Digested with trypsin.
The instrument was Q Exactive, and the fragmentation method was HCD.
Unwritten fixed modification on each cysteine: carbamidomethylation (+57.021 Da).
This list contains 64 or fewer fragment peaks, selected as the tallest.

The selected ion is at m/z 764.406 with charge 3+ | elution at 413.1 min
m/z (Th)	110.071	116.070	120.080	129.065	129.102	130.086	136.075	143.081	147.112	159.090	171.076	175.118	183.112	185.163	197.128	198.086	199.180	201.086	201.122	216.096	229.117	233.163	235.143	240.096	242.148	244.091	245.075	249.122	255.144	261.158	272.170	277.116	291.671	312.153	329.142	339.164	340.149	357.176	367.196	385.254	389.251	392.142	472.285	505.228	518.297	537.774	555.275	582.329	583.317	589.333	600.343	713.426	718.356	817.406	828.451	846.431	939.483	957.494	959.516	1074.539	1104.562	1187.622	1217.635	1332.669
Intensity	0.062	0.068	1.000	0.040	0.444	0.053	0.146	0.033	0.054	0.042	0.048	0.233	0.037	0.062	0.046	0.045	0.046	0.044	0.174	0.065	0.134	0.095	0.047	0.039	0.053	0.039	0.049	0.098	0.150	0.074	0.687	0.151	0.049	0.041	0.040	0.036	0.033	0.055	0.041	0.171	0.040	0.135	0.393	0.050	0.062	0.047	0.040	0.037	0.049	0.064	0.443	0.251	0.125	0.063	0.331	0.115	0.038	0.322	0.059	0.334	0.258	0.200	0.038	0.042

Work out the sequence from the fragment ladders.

Precursor m/z 764.406, charge 3+, neutral mass 2290.196 Da.

The y ions, taken from the C-terminus, build up from water plus a proton (19.018):
y1 175.118: +156.100 = R
y2 272.170: +97.052 = P
y3 385.254: +113.084 = L/I
y4 472.285: +87.031 = S
y5 600.343: +128.058 = Q
y6 713.426: +113.083 = L/I
y7 828.451: +115.025 = D
y8 957.494: +129.043 = E
y9 1104.562: +147.068 = F
y10 1217.635: +113.073 = L/I
y11 1332.669: +115.034 = D
From the end of the y ladder to the whole peptide (MH+): 958.53 = a gap that this step does not resolve

b series, reading in from the N-terminus, initial value a proton (1.007):
b? 389.251: +388.244 = a gap that this step does not resolve
b? 518.297: +129.046 = E
b? 589.333: +71.036 = A
b? 846.431: +257.098 = maybe A + W, or C(+57.02) + P, or E + Q; order not shown
b? 959.516: +113.085 = L/I
b? 1074.539: +115.023 = D
b? 1187.622: +113.083 = L/I

These steps get as far as <gap 388.244>EA<gap 257.098>LDLFEDLQSLPR, leaving the gaps open. Leu and Ile weigh the same, so both are written L.

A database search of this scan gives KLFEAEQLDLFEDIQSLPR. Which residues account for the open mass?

The gap of 388.244 is KLF, calculated 388.247.
The gap of 257.098 is EQ, calculated 257.101.
The whole peptide comes to 2290.185 Da, against 2290.196 measured.

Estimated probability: 90%
Peaks accounted for: F immonium = 120.080; y1 = 175.118; int. SL-H2O = 183.112; int. QS-H2O = 198.086; int. EA = 201.086; int. SL = 201.122; int. QS = 216.096; int. LD = 229.117; int. LF-CO = 233.163; int. QL = 242.148; int. ED = 245.075; int. FE-CO = 249.122; y2-NH3 = 255.144; int. LF = 261.158; y2 = 272.170; int. FE = 277.116; y5-H2O++ = 291.671; int. AEQ = 329.142; int. QLD = 357.176; y3 = 385.254; b3 = 389.251; int. FED = 392.142; y4 = 472.285; int. DLFE = 505.228; b4 = 518.297; b9++ = 537.774; y5-H2O = 582.329; y5-NH3 = 583.317; b5 = 589.333; y5 = 600.343; y6 = 713.426; y7 = 828.451; b7 = 846.431; y8-H2O = 939.483; y8 = 957.494; b8 = 959.516; b9 = 1074.539; y9 = 1104.562; b10 = 1187.622; y10 = 1217.635; y11 = 1332.669